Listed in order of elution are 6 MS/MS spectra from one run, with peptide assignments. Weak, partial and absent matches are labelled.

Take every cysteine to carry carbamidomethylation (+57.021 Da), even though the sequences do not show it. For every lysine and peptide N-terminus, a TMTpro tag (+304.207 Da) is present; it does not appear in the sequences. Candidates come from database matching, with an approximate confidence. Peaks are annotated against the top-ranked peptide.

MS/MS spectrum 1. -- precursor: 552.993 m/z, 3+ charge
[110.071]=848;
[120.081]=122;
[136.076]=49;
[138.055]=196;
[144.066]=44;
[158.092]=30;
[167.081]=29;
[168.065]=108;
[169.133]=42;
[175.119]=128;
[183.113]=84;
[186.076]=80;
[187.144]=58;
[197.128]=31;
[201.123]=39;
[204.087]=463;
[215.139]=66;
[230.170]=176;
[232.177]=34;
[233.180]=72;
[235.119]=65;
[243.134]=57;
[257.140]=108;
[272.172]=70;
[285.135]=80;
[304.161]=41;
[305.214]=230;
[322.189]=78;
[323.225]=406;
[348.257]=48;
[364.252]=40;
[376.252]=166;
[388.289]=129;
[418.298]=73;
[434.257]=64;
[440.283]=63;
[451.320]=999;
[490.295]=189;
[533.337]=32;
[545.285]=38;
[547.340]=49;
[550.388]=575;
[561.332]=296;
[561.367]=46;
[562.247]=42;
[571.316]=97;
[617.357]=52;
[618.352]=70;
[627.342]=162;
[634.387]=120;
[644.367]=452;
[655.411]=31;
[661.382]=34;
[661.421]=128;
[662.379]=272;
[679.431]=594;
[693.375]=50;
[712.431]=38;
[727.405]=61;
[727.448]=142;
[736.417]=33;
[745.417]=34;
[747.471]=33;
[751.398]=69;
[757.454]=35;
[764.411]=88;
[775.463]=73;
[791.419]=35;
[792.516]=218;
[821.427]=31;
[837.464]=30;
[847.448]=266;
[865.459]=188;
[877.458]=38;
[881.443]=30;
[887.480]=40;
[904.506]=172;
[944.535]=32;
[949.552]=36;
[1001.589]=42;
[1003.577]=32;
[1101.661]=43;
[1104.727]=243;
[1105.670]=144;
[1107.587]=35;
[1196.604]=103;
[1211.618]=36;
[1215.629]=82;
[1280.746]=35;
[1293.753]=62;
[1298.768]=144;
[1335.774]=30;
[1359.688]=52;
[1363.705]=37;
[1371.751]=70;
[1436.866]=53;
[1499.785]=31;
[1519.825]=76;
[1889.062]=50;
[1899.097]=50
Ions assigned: no ion series assigned
Top hit: unidentified

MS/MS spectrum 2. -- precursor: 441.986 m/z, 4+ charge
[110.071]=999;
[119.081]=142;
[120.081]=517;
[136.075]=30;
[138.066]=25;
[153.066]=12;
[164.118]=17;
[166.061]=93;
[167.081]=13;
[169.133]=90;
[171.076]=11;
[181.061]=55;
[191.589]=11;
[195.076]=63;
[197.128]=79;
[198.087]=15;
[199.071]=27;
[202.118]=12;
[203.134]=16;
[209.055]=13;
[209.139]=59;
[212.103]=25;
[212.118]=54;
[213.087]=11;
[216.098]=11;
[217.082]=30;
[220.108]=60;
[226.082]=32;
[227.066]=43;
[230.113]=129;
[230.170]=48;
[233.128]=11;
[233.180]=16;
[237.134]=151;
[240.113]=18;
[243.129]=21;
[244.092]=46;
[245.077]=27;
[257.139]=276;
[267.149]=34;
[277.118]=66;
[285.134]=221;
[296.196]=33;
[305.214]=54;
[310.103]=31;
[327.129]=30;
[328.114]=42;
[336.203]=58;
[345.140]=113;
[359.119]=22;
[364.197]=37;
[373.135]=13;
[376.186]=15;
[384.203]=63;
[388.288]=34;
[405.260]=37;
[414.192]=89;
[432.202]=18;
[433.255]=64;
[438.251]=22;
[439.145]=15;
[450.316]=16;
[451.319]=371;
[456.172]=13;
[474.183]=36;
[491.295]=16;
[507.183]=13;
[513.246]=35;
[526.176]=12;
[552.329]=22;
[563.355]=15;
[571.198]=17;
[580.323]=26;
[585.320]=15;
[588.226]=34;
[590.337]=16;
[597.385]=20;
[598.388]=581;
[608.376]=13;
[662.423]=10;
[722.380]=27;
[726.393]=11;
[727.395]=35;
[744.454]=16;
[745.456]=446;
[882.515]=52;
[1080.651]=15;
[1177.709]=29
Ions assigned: no ion series assigned
Top hit: unknown

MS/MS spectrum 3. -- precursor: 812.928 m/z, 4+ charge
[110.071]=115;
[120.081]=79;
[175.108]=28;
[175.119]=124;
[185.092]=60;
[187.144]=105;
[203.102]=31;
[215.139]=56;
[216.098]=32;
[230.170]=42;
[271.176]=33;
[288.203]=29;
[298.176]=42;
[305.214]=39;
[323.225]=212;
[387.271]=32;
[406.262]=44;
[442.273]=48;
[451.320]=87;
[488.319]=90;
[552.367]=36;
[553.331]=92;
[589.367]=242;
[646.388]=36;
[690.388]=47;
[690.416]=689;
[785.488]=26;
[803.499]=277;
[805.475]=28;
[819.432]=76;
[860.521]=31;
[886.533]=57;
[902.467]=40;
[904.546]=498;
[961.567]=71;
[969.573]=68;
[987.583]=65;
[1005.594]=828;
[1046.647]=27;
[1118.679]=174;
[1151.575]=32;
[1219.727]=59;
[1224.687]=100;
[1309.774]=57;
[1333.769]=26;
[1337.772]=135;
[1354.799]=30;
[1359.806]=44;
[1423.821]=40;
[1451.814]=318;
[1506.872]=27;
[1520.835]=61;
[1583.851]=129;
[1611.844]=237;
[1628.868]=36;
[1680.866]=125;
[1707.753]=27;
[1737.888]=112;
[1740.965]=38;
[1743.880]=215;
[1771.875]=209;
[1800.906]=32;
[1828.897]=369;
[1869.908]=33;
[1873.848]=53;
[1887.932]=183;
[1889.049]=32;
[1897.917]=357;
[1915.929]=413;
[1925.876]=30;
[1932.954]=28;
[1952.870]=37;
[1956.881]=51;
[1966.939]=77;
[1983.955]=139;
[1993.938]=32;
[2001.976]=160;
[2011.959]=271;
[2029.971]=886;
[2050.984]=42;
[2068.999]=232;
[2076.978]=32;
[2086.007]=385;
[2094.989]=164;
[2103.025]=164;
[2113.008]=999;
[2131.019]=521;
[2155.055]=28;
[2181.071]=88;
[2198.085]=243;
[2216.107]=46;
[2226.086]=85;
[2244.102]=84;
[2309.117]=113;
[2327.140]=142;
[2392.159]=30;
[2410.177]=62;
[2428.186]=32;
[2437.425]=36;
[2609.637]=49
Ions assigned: no ion series assigned
Top hit: no peptide assigned

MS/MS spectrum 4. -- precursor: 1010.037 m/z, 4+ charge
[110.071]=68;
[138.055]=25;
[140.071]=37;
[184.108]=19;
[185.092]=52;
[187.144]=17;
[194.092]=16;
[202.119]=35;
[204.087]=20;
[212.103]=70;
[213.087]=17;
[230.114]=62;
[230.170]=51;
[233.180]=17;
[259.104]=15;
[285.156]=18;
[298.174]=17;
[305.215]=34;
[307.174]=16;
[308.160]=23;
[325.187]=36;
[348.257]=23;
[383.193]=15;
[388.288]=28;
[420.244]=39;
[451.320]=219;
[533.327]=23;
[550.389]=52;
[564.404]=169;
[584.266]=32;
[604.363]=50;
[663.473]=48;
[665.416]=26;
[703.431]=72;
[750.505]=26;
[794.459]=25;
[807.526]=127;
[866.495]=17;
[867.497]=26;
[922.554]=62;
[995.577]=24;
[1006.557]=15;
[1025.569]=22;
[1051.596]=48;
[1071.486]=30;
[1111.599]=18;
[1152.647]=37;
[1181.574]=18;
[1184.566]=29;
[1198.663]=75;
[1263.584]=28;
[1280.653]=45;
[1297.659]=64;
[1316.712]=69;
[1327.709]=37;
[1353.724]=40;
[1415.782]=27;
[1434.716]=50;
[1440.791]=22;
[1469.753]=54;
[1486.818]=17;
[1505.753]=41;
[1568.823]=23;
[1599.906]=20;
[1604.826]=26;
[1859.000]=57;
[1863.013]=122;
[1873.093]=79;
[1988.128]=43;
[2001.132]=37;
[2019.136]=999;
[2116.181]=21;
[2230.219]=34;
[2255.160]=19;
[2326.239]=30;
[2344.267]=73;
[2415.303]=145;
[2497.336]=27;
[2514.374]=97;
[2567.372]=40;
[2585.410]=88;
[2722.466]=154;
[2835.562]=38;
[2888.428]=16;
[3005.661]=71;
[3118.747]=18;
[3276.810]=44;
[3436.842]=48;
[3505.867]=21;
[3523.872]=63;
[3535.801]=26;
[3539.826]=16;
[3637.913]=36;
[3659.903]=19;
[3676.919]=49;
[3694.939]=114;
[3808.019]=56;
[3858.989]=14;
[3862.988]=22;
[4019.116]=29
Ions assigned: no ion series assigned
Top hit: no reliable match

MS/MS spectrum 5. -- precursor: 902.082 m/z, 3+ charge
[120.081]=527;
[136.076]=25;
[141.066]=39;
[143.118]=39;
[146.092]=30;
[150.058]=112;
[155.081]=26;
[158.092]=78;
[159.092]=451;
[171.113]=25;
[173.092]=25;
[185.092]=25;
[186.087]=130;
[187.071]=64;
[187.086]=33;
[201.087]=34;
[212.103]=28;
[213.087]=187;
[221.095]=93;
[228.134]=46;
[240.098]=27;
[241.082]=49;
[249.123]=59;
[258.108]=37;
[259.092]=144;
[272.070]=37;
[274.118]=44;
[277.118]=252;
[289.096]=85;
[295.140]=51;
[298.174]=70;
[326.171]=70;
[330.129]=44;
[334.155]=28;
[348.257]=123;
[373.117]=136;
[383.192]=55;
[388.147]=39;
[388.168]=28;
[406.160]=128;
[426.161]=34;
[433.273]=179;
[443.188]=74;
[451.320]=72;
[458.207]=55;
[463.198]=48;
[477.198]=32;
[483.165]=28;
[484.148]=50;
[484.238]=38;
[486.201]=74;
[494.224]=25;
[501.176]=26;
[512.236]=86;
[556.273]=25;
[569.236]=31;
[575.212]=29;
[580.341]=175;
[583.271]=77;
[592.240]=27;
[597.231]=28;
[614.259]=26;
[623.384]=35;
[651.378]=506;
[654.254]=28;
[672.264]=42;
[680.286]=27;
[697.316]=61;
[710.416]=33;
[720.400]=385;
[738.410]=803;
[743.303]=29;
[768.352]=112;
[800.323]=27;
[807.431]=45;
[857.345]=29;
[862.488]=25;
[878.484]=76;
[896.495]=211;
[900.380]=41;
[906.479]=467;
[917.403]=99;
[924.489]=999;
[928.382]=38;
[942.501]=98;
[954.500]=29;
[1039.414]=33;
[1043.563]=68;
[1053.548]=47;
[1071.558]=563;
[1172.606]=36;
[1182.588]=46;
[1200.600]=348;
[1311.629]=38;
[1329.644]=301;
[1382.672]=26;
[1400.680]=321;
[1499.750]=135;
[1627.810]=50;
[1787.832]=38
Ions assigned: no ion series assigned
Top hit: no reliable match

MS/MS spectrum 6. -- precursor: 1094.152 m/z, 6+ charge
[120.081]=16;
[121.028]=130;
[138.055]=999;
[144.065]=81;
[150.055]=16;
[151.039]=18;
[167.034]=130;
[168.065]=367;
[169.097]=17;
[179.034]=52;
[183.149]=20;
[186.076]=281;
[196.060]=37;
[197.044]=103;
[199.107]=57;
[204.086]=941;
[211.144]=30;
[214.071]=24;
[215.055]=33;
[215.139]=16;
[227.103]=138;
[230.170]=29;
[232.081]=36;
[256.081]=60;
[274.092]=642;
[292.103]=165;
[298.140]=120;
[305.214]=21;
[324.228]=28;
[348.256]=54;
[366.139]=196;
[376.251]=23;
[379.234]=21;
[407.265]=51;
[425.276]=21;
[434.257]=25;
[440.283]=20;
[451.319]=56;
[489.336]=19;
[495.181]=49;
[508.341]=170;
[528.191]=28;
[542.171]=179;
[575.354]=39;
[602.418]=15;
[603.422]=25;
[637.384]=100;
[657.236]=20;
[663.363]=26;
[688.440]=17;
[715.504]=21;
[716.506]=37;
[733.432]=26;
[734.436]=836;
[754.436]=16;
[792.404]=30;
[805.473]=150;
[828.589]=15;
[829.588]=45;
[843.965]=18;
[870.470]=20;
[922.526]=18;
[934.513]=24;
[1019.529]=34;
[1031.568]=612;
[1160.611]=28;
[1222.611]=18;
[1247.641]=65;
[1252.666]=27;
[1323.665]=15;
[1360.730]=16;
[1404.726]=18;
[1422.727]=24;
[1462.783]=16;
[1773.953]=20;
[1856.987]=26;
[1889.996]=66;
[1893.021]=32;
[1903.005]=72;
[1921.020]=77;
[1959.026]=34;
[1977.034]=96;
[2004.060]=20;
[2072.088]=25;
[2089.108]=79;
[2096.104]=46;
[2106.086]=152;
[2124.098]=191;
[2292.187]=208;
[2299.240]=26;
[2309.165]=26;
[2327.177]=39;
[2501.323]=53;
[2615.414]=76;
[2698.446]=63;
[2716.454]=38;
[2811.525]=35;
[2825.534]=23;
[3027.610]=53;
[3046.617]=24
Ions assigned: no ion series assigned
Top hit: unassigned

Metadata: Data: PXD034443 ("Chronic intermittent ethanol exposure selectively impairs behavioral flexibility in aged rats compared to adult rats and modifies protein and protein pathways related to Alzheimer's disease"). The sample material stems from Rattus norvegicus. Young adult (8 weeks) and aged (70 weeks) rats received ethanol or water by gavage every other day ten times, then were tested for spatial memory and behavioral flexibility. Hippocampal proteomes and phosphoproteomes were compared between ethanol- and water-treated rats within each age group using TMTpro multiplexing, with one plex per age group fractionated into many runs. Sample details: material: hippocampus; time: young adult (8 weeks old at start); tmt mix: ethanol gavage and water gavage rats; fraction: 23. Protease: trypsin. MS/MS acquired on Q Exactive HF.